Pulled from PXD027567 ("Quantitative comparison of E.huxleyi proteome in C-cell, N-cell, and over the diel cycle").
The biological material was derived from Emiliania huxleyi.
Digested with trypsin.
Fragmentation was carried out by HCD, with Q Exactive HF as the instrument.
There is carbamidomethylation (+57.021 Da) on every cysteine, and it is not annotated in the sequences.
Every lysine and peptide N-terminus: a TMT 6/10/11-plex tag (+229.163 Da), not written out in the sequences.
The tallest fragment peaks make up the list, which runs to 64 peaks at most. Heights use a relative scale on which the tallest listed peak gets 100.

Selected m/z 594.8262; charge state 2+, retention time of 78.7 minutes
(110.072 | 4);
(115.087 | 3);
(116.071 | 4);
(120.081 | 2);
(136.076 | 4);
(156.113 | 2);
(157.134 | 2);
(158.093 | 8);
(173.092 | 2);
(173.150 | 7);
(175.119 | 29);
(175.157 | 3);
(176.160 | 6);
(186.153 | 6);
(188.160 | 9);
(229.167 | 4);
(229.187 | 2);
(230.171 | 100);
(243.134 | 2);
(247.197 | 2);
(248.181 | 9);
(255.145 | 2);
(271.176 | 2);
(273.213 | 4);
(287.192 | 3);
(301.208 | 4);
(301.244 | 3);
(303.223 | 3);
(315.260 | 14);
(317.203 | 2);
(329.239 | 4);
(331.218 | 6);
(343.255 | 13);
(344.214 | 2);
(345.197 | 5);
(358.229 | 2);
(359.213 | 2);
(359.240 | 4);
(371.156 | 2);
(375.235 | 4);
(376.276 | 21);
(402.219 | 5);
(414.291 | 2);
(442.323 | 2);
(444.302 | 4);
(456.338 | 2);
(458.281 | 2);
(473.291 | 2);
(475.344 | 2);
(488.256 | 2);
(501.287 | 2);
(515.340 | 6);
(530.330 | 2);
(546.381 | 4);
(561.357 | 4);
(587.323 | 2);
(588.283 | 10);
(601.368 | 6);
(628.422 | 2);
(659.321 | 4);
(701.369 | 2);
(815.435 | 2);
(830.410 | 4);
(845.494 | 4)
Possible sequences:
1. GDADLEALR [0.99]
Molecular formula: C47[13C]4H86N13[15N]O18
Calculated mass: 1187.6349 Da
Backbone bonds with an ion: 6 of 8
Residues whose order the peaks leave open: A3-D4, A7-L8
Ion assignments: 175.119 -> y1 | 359.240 -> y3 | 601.368 -> y5 | 287.192 -> b1 | 402.219 -> b2 | 588.283 -> b4 | 701.369 -> b5 | 830.410 -> b6 | 158.093 -> y1-17 | 271.176 -> y2-17 | 230.171 -> whole tag